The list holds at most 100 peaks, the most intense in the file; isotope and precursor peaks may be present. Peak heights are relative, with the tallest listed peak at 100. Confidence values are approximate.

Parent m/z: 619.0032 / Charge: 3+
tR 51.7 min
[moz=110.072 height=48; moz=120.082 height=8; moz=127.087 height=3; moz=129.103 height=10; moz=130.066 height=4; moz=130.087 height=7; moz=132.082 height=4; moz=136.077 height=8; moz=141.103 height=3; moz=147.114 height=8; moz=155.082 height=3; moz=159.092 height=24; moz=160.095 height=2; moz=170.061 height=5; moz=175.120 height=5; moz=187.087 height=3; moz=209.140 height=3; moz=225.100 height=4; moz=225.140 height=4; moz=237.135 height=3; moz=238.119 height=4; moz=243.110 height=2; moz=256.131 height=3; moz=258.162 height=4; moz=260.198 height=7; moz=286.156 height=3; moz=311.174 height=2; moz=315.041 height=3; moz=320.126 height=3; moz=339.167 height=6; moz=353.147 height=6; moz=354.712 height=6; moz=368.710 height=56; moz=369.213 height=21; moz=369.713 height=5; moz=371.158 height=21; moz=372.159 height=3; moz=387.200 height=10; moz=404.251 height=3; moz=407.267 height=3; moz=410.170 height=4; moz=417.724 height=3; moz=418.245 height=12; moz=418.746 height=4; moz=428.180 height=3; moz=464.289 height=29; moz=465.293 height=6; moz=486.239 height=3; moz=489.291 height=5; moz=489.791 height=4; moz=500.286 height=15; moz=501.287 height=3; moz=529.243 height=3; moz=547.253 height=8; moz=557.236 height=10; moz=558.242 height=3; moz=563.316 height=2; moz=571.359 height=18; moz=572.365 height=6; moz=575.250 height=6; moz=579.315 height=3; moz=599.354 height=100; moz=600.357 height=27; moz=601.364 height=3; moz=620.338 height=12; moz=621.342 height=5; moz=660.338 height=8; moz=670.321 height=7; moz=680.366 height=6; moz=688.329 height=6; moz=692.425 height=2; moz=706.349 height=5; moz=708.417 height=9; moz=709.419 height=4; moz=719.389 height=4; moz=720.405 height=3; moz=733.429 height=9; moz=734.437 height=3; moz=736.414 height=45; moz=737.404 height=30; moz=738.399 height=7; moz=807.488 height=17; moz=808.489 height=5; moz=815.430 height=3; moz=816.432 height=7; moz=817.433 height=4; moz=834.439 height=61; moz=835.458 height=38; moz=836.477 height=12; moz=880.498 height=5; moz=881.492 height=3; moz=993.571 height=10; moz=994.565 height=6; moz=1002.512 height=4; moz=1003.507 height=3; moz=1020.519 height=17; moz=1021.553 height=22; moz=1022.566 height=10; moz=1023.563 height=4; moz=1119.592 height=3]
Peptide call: RTEIVHVWPGTDGFLK [secure]
Molecular formula: C86H131N23O23; Bond coverage: 12 of 15
Ion assignments: 147.114 = y1, 260.198 = y2, 407.267 = y3, 464.289 = y4, 579.315 = y5, 680.366 = y6, 834.439 = y8, 417.724 = y8++, 1020.519 = y9, 1119.592 = y10, 387.200 = b3, 500.286 = b4, 599.354 = b5, 736.414 = b6, 368.710 = b6++, 418.245 = b7++, 1021.553 = b8, 129.103 = y1-H2O, 130.087 = y1-NH3, 816.432 = y8-H2O, 1002.512 = y9-H2O, 719.389 = b6-NH3, 571.359 = a5, 708.417 = a6, 993.571 = a8, 127.087 = internal PG-CO, 155.082 = internal PG, 209.140 = internal VH-CO, 237.135 = internal VH, 238.119 = internal PGT-H2O, 256.131 = internal PGT, 258.162 = internal VW-CO, 286.156 = internal VW, 320.126 = internal DGF, 371.158 = internal PGTD, 428.180 = internal PGTDG, 575.250 = internal PGTDGF, 110.072 = Imm-H, 120.082 = Imm-F, 159.092 = Imm-W, 160.095 = Imm-W isotope, 369.213 = b6++ isotope, 369.713 = b6++ 2nd isotope, 372.159 = internal PGTD isotope, 418.746 = b7++ isotope, 465.293 = y4 isotope, 501.287 = b4 isotope, 572.365 = a5 isotope, 600.357 = b5 isotope, 601.364 = b5 2nd isotope, 709.419 = a6 isotope, 817.433 = y8-H2O isotope, 1003.507 = y9-H2O isotope, 1022.566 = b8 isotope, 1023.563 = b8 2nd isotope

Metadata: The biological source of the sample is Homo sapiens. Fragmentation mode: HCD.